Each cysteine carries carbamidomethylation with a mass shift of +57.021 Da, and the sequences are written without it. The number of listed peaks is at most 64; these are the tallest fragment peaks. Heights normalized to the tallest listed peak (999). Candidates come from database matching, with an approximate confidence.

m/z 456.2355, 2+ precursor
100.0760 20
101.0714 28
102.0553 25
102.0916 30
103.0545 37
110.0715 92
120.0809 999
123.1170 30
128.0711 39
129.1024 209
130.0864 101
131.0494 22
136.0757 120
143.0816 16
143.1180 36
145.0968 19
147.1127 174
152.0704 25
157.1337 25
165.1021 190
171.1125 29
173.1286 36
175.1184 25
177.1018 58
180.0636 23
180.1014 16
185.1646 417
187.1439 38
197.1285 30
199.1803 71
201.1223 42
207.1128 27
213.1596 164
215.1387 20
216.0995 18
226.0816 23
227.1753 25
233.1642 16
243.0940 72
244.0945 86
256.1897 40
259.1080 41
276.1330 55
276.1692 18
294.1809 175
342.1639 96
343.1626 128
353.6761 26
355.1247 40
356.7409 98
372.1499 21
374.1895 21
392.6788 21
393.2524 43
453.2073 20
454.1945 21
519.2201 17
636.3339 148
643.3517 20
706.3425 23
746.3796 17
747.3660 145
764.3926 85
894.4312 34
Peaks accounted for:
101.0714	Imm-Q
102.0553	Imm-E
120.0809	Imm-F
129.1024	y1-H2O
130.0864	y1-NH3
147.1127	y1
216.0995	int NE-CO
226.0816	int NE-H2O
244.0945	int NE
259.1080	b2-NH3
276.1330	b2
276.1692	y2-H2O
294.1809	y2
343.1626	int NEV
372.1499	int QNE
374.1895	y6-NH3++
393.2524	y3
519.2201	b4
636.3339	y5
746.3796	y6-H2O
747.3660	y6-NH3
764.3926	y6
Possible peptides:
  FQNEVFK (confidence 0.99)
Elemental formula: C43H62N10O12
Monoisotopic mass: 910.4549 Da
Precursor mass error: +1.7 ppm
Bond coverage: 5 of 6
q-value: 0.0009
Protein: Carnitine O-palmitoyltransferase 2, mitochondrial (cpt2, Q5U3U3)
Residues: 395-401
Protein's organism: Danio rerio
Order not fixed by the main ion series: N3-E4

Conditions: Sample species: Danio rerio. 25 larval heads lysed in LYSE buffer with beads and sonication; iST kit (PreOmics) digestion; C18 nano-LC (Ultimate 3000 RSLCnano) on Q Exactive, HCD; MaxQuant label-free quantification. Recorded for this sample: material: larval heads. The enzyme used for digestion was trypsin. Spectra from Q Exactive. Processing: isotope clusters collapsed and converted to charge 1; other peaks left as measured.